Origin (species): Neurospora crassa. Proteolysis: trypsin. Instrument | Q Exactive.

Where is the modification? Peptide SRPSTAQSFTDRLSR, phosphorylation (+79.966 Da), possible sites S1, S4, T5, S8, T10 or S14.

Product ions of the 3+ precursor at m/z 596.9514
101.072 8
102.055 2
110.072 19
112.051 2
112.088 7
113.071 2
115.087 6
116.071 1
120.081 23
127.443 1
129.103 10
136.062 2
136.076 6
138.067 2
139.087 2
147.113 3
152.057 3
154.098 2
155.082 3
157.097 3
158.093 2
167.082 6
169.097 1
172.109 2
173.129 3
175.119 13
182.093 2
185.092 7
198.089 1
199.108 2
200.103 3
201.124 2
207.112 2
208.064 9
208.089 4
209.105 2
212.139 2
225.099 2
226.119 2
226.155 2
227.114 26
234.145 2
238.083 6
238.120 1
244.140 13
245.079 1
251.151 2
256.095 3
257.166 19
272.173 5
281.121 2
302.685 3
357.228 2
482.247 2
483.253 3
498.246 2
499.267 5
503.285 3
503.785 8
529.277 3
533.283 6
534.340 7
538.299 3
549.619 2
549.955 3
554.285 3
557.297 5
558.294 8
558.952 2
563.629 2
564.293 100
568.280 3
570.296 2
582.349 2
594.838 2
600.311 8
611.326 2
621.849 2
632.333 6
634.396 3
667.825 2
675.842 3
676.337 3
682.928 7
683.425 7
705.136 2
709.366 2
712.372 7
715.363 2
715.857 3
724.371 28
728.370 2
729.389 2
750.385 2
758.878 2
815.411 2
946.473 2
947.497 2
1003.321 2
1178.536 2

Putting the modification on S14 matches b12++ at 667.825 and b11+ at 1178.536; putting it on T10 does not. For b12++ at 667.825, b8+ at 815.411 and b11+ at 1178.536, S14 gives a match and placement on S8 gives none. With the modification on S14 there is a fit to b5+ at 529.277, b6+ at 600.311 and b12++ at 667.825; with it on T5 there is not. The modification resides on S14; written in full, SRPSTAQSFTDRLS[+79.9663]R.

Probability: 0.98
Fragment matches:
mz,ion
175.119,y1+
244.140,b2+
529.277,b5+
600.311,b6+
728.370,b7+
815.411,b8+
1178.536,b11+
667.825,b12++
724.371,b13++
158.093,y1-NH3+
357.228,y3-H3PO4+
257.166,y4-H3PO4++
729.389,y6-H3PO4+
482.247,y8-H3PO4++
632.333,y11-H3PO4++
675.842,y12-H3PO4++
227.114,b2-NH3+
715.363,b13-H2O++
715.857,b13-NH3++
758.878,b14-H3PO4++
564.293,prec-H3PO4+++
157.097,int(PS-CO)
167.082,int(PS-H2O)
172.109,int(AQ-CO)
185.092,int(PS)
200.103,int(AQ)
101.072,imm. Q
112.088,imm. R-NH3
120.081,imm. F